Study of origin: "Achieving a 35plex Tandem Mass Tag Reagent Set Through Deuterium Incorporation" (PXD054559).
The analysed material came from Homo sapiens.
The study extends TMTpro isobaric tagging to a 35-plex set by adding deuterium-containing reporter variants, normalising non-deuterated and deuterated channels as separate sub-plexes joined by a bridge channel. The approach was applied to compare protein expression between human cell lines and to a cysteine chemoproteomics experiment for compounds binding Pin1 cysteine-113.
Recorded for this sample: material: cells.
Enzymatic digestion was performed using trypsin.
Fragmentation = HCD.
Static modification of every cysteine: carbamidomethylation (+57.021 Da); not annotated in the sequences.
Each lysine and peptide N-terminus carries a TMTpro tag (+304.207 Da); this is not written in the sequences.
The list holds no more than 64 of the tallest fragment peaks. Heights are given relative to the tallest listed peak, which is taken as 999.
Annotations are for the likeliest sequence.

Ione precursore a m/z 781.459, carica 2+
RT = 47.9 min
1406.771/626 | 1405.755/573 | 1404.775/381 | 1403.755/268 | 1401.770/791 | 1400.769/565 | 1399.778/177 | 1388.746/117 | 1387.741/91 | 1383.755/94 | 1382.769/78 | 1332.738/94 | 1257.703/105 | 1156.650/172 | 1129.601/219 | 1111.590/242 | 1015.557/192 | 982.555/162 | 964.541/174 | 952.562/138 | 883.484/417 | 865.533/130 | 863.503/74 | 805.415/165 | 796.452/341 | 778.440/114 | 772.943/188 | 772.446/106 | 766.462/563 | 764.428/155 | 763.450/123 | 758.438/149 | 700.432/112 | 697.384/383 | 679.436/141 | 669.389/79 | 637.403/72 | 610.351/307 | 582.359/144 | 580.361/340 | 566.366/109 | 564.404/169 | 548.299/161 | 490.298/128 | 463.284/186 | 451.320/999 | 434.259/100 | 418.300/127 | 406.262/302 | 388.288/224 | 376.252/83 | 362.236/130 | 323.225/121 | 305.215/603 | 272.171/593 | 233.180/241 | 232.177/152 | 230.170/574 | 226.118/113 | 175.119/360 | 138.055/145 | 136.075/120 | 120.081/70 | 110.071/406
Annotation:
451.32: y1
580.36: y2
679.44: y3
766.46: y4
865.53: y5
952.56: y6
1156.65: y8
406.26: b1
463.28: b2
610.35: b3
697.38: b4
796.45: b5
883.48: b6
982.56: b7
1111.59: b8
778.44: b5-H2O
964.54: b7-H2O
582.36: a3
669.39: a4
772.45: p-H2O²⁺
772.94: p-NH3²⁺
120.08: immonium F
305.22: cleaved tag
Top candidate: TGFSVSVEK
Probability correct: 99%
Calculated mass: 1560.9009 Da | Intensity explained: 40% | Bond coverage: 8 of 8 | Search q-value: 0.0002 | Source protein: Pericentriolar material 1 protein (PCM1, Q15154) | Location: 1226-1234 | Protein's organism: Homo sapiens